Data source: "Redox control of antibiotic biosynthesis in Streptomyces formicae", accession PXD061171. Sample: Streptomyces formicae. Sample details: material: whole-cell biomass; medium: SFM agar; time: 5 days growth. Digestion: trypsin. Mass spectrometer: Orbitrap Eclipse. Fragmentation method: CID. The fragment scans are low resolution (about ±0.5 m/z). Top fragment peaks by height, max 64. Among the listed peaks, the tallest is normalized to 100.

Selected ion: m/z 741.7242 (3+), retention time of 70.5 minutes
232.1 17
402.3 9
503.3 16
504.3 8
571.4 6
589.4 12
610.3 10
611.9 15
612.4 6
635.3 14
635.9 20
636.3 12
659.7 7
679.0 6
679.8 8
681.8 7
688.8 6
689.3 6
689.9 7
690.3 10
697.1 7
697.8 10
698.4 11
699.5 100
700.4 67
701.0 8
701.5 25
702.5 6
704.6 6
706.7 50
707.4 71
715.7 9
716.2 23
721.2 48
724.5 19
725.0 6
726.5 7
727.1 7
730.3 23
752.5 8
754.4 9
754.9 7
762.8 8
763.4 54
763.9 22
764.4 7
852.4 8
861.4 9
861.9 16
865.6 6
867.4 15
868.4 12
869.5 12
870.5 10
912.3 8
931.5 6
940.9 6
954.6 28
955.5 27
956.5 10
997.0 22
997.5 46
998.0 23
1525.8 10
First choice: (+304.21)-GVQYDSPTSDGLPVTGIGR (99%)
Chemical formula: C90[13C]7H156N24[15N]2O33 | Theoretical neutral mass: 2222.1504 Da | Precursor error: +0.2 ppm | Explained intensity: 35% | Protein: Neutral metalloproteinase (KY5_5586c, A0A291QGJ2) | Protein's organism: Streptomyces formicae | Precursor neutral mass: 2222.151 Da | Cleavage: one end was not made by the enzyme | Residues the ladder does not order: G1-Q3, P7-G11, P13-V14, G16-I17, G18-R19
Fragment matches:
mz,ion
232.1,y_2
402.3,y_4
503.3,y_5
699.5,y_7
635.3,y_13++
679.0,y_14++
589.4,b_3
752.5,b_4
867.4,b_5
954.6,b_6
706.7,b_11++
763.4,b_12++
861.4,b_14++
997.0,b_17++
571.4,b_3-H2O
724.5,a_4